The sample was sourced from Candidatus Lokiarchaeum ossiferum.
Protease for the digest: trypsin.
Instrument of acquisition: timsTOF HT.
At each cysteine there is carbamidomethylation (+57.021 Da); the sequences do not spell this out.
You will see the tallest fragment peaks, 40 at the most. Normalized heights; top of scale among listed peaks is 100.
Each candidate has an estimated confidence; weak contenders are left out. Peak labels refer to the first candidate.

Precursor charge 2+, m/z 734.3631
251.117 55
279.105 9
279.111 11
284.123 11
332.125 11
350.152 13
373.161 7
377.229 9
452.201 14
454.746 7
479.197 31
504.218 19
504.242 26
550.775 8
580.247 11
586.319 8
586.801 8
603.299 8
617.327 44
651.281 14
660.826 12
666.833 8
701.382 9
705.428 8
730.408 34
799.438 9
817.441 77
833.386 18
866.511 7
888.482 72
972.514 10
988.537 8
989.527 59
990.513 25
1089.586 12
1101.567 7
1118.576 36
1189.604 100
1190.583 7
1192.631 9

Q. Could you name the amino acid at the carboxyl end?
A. K, lysine.

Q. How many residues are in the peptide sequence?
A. 13 residues.

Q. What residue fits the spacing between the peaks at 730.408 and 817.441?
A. The step is 87.033; serine (S) has residue mass 87.032 and matches it.

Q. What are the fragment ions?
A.
y11: 1189.604
y7: 817.441
y8: 888.482
y9: 989.527
a2: 251.117
y5: 617.327
y10: 1118.576
y6: 730.408
b4: 479.197
y4: 504.242
b8-H2O: 833.386
b6: 651.281
b3: 350.152
y12²⁺: 660.826
b5: 580.247
internal MAE: 332.125
y9-NH3: 972.514
y7-H2O: 799.438
y11-NH3²⁺: 586.801
y10-H2O²⁺: 550.775

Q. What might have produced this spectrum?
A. FMAETASILNQDK
Estimated confidence: 0.99
Could also be: nothing close

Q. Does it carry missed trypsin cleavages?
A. None present.

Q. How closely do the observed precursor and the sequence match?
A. From the calculated m/z, 734.3610, an error of +2.8 ppm follows.

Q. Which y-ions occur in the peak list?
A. y4, y5, y6, y7, y8, y9, y10, y11 and y12.

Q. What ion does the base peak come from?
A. The ion y11 gives the peak at m/z 1189.604; it corresponds to the last 11 residues (AETASILNQDK), charge 1+.